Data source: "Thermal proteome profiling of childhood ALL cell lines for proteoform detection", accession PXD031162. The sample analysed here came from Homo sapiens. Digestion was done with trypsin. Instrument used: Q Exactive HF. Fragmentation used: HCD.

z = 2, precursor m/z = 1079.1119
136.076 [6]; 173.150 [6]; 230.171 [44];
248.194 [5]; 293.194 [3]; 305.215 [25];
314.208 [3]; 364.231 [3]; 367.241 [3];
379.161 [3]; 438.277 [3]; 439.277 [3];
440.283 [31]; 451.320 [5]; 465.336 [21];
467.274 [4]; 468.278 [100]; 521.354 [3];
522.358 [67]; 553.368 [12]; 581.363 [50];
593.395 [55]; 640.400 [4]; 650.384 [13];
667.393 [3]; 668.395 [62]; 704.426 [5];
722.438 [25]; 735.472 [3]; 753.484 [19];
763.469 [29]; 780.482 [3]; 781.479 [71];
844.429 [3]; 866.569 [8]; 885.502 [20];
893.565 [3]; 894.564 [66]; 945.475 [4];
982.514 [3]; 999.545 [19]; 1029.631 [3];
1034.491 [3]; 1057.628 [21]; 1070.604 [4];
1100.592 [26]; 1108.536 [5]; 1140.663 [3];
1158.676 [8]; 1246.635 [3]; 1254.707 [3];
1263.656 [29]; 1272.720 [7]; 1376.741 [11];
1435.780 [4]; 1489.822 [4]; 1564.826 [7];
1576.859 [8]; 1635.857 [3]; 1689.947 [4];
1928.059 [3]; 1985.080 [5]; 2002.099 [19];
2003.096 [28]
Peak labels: none
Proposed peptide: no peptide assigned
Precursor neutral mass: 2156.209 Da